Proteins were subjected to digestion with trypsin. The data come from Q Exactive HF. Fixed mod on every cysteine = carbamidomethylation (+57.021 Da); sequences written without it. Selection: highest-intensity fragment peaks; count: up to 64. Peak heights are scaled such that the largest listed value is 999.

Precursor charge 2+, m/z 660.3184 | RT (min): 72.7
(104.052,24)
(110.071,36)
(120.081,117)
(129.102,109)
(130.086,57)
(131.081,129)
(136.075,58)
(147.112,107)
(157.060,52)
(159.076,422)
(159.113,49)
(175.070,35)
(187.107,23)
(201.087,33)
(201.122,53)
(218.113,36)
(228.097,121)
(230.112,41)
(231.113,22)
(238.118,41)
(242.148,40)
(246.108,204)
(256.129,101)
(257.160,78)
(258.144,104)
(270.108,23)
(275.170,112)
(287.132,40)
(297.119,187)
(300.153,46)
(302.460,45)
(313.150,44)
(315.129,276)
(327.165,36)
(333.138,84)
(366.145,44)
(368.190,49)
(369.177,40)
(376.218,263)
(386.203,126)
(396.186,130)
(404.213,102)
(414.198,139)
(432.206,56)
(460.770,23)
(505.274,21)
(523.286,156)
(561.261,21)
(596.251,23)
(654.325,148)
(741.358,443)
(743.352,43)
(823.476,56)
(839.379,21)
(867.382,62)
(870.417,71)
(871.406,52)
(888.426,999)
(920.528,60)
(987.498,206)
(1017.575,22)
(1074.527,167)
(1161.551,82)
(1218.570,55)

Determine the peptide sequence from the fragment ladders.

Precursor m/z 660.3184 at 2+ works out to 1318.622 Da neutral mass.

y-ion ladder, read starting at the C-terminus, from H2O plus a proton (19.018):
y1 147.112: +128.094 = K
y2 275.170: +128.058 = Q
y3 376.218: +101.048 = T
y4 523.286: +147.068 = F
y5 654.325: +131.039 = M
y6 741.358: +87.033 = S
y7 888.426: +147.068 = F
y8 987.498: +99.072 = V
y9 1074.527: +87.029 = S
y10 1161.551: +87.024 = S
y11 1218.570: +57.019 = G
From the final y ion to the whole peptide (MH+): 101.06 = T

From the N-terminus, the b series, with one proton (1.007) as its origin:
b2 159.076: +158.069 = a gap that fits A + S, or G + T (order open)
b3 246.108: +87.032 = S
b4 333.138: +87.030 = S
b5 432.206: +99.068 = V

The peptide assignment is TGSSVFSMFTQK, for which the calculated mass is 1318.623 Da.

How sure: 0.99
Peak annotations:
Imm-M 104.052
Imm-F 120.081
y1-H2O+ 129.102
y1-NH3+ 130.086
a2+ 131.081
y1+ 147.112
internal SS-H2O 157.060
b2+ 159.076
internal SV-CO 159.113
internal SS 175.070
internal SV 187.107
a3+ 218.113
b3-H2O+ 228.097
internal TQ 230.112
b3+ 246.108
y2-H2O+ 257.160
y2-NH3+ 258.144
y2+ 275.170
b4-H2O+ 315.129
b4+ 333.138
internal FSM 366.145
y3+ 376.218
a5+ 404.213
b5-H2O+ 414.198
b5+ 432.206
y4-H2O+ 505.274
y4+ 523.286
b6-H2O+ 561.261
y5+ 654.325
y6+ 741.358
y7-H2O+ 870.417
y7-NH3+ 871.406
y7+ 888.426
y8+ 987.498
y9+ 1074.527
y10+ 1161.551
y11+ 1218.570